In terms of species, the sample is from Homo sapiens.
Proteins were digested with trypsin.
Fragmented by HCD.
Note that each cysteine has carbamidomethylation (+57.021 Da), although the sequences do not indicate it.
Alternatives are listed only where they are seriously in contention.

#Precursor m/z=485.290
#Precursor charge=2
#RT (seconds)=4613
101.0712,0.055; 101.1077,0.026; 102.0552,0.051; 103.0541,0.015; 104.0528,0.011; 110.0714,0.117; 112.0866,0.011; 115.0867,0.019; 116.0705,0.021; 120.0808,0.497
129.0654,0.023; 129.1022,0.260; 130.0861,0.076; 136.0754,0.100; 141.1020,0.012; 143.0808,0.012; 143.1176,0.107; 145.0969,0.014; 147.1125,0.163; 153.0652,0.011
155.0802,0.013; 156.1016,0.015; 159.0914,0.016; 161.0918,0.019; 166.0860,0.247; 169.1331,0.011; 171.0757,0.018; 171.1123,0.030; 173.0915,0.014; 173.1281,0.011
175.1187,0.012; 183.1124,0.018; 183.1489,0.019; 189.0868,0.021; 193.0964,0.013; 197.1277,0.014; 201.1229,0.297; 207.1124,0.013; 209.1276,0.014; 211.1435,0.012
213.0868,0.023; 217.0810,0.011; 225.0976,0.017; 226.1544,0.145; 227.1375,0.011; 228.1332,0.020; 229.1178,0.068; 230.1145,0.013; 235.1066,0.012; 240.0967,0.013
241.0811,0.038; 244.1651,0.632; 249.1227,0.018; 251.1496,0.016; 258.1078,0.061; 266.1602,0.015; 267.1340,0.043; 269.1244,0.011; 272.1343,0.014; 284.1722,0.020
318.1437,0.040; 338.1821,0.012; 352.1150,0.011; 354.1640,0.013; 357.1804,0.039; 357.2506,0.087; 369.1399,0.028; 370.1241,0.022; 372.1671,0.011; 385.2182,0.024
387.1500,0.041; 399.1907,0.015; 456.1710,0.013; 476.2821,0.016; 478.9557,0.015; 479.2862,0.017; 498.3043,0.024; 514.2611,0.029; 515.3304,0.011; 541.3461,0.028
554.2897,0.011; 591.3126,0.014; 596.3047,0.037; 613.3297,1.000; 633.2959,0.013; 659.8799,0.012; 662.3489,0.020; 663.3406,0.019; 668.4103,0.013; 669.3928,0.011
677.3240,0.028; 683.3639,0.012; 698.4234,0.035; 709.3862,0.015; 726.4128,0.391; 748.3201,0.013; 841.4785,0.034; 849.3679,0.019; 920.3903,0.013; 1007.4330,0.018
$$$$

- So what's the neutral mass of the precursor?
  The neutral mass is 968.565 Da, from (m/z − 1.00728) × 2.

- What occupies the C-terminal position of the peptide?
  Lysine, written K.

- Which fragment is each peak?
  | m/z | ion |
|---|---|
| 147.1125 | y1 +K |
| 244.1651 | y2 +P |
| 357.2506 | y3 +I |
| 272.1343 | b2 +RD |
| 385.2182 | b3 +I |
| 498.3043 | b4 +I |
| 613.3297 | b5 +D |
| 726.4128 | b6 +I |
| 129.1022 | y1-H2O |
| 130.0861 | y1-NH3 |
| 226.1544 | y2-H2O |
| 227.1375 | y2-NH3 |
| 596.3047 | b5-NH3 |
| 709.3862 | b6-NH3 |
| 476.2821 | p-H2O(2+) |
| 183.1489 | int. IP-CO |
| 201.1229 | int. DI-CO |
| 211.1435 | int. IP |
| 229.1178 | int. DI |
| 101.1077 | imm. K |
| 112.0866 | imm. R-NH3 |

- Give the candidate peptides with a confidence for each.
  RDIIDIPK, probability 99%

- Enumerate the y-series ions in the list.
  y1, y2 and y3.

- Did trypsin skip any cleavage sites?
  missed=1; after R1.

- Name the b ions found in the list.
  b2, b3, b4, b5 and b6.

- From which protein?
  E3 ubiquitin-protein ligase RNF146 (RNF146, Q9NTX7), residues 168 to 175.